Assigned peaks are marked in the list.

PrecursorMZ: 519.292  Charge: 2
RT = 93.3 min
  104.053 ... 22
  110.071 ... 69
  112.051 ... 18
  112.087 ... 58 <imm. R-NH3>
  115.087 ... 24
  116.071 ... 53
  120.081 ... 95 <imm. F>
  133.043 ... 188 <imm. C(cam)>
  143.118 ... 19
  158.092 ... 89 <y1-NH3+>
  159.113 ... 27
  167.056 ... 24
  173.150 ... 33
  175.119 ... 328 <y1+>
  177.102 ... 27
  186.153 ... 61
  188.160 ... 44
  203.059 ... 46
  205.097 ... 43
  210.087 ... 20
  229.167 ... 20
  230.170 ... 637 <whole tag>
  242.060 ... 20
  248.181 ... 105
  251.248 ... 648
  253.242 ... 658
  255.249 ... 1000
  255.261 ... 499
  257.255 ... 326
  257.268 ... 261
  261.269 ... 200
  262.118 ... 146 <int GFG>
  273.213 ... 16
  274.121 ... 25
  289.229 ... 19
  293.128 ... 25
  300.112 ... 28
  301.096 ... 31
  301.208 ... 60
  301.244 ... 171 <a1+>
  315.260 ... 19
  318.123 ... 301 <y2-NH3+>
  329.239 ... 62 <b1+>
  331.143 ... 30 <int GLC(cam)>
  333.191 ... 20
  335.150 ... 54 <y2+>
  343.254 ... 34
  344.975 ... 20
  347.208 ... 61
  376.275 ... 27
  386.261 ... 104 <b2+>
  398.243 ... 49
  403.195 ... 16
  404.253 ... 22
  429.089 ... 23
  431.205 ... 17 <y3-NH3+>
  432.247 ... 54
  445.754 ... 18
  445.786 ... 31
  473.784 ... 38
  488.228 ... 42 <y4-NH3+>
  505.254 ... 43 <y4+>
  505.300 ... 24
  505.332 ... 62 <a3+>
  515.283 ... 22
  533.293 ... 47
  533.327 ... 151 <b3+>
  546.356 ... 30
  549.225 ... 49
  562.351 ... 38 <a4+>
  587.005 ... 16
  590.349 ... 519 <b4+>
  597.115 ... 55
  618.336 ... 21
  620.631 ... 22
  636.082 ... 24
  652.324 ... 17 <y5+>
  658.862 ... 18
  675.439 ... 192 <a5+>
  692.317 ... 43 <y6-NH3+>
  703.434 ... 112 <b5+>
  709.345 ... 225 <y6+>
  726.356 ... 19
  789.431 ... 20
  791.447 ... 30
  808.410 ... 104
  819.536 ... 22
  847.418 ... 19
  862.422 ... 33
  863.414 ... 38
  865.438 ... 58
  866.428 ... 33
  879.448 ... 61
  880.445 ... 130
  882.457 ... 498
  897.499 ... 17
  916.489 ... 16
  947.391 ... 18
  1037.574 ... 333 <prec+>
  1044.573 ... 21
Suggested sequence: (tmt)-VGFGLC(cam)R [99%]
Formula: C43[13C]4H77N12[15N]O11S | Calculated monoisotopic mass: 1036.5691 Da | Share of listed intensity explained: 39% | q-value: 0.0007 | Order not shown by the fragments: none

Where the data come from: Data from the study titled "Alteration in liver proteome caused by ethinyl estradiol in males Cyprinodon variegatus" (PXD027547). Taxonomy: Cyprinodon variegatus. Recorded for this sample: run type: fraction series; material: liver; sex: male; TMT mix: 5 ethinyl estradiol 100 ng/L pools and 5 solvent control (DMSO) pools; time: 7 days exposure. The protease used was trypsin. The peptides were measured on LTQ Orbitrap Elite.